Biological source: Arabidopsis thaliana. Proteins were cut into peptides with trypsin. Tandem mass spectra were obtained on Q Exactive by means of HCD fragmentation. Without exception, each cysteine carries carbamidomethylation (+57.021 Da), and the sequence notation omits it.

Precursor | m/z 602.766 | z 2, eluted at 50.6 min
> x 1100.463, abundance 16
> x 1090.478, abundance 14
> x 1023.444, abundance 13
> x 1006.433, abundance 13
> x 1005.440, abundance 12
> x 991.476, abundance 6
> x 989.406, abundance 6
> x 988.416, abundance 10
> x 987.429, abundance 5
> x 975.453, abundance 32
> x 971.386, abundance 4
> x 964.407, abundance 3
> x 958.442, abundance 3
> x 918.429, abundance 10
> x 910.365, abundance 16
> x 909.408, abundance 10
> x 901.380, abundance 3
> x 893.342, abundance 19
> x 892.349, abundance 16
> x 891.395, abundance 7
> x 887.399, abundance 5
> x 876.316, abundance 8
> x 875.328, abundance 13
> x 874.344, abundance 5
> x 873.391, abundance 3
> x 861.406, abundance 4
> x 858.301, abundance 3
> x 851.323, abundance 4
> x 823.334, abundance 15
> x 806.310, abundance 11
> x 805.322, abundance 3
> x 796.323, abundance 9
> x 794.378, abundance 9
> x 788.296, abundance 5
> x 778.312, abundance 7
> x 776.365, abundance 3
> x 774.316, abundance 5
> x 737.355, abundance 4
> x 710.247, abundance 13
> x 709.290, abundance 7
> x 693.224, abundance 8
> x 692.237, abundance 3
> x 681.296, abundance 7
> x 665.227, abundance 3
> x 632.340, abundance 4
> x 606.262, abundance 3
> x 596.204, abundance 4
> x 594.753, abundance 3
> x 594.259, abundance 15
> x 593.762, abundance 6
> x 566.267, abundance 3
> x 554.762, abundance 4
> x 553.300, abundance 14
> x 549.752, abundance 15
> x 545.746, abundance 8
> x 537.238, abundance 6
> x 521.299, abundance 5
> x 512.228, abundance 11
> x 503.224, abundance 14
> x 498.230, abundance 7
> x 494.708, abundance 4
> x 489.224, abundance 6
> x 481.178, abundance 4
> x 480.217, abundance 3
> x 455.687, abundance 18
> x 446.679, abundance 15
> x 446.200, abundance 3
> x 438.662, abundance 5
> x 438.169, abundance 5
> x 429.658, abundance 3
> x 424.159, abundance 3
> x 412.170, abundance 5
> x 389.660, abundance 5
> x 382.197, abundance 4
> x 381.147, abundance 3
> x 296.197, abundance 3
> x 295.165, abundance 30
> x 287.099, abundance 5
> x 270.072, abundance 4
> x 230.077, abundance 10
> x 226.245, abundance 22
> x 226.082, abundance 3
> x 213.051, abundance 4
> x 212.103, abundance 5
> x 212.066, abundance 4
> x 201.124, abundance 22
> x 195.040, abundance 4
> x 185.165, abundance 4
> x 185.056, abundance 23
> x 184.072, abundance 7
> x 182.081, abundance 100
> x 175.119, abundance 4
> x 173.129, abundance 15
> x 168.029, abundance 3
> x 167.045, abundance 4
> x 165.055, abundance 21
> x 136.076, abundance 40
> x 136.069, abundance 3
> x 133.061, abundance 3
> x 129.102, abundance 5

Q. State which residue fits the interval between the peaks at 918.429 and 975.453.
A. The gap equals 57.024 and corresponds to glycine (G), which has a residue mass of 57.021.

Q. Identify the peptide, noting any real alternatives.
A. NDGGNDHISLY, high

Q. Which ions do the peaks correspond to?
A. y1 182.081 | imm(Y) 136.076 | y9 975.453 | y2 295.165 | int. IS 201.124 | b9-NH3 893.342 | b9++ 455.687 | b9-H2O 892.349 | b9 910.365 | int. IS-CO 173.129 | b8 823.334 | b9-H2O++ 446.679 | b10-H2O++ 503.224 | y10 1090.478 | b7 710.247 | b10 1023.444 | b10-H2O 1005.440 | b8-NH3 806.310 | b10++ 512.228 | b2 230.077 | y8 918.429 | b7-NH3 693.224 | y10++ 545.746 | p-H2O++ 593.762 | b3 287.099 | b8++ 412.170 | y7 861.406 | b2-NH3 213.051 | b2-H2O 212.066 | y5 632.340 | y3 382.197 | b3-NH3 270.072 | b7-H2O 692.237 | int. GNDH 424.159 | int. NDHI 480.217 | b8-H2O 805.322